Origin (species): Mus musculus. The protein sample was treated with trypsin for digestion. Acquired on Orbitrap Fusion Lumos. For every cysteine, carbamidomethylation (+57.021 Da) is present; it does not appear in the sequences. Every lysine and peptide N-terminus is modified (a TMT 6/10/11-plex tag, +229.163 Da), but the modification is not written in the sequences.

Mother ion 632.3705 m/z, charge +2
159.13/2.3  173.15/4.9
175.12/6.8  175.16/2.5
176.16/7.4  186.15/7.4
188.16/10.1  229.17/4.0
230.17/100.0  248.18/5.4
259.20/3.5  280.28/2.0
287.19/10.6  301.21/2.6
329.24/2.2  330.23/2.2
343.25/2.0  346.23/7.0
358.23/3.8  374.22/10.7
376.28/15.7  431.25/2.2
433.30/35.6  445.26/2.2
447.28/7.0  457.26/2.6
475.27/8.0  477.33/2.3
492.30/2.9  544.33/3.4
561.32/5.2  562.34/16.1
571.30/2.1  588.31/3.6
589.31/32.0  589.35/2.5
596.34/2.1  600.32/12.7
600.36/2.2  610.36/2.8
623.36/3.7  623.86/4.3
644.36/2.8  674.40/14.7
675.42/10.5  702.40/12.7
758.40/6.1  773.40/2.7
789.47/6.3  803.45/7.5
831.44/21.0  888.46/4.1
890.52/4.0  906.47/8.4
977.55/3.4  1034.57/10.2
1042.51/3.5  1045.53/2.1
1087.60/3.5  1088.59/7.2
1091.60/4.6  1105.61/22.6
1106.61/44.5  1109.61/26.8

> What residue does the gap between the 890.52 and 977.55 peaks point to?
The residue mass of serine (S) is 87.03, which matches the gap of 87.03.

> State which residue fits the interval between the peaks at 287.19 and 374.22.
Peak-to-peak difference 87.03; matches serine (S), residue mass 87.03.

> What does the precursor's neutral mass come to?
Evaluating 2 × (m/z − 1.00728) gives 1262.726 Da.

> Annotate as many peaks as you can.
- 230.17: tag ion
- 259.20: a1
- 287.19: b1
- 346.23: a2
- 374.22: b2
- 376.28: y1
- 433.30: y2
- 447.28: a3
- 457.26: b3-H2O
- 475.27: b3
- 544.33: y3-H2O
- 561.32: a4
- 562.34: y3
- 571.30: b4-H2O
- 589.31: b4
- 623.36: prec-H2O^2
- 623.86: prec-NH3^2
- 674.40: a5
- 675.42: y4
- 702.40: b5
- 789.47: y5
- 803.45: a6
- 831.44: b6
- 888.46: b7
- 890.52: y6
- 977.55: y7

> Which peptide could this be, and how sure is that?
GSTNLEGK (high)

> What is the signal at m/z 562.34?
Peak m/z 562.34 -> y3: the last 3 residues (EGK), charge 1+.

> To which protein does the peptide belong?
Auxilin (Dnajc6, Q80TZ3), residues 794 to 801.

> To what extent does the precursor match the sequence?
Error +2.2 ppm vs. calculated m/z 632.3691.

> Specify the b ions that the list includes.
b1, b2, b3, b4, b5, b6 and b7.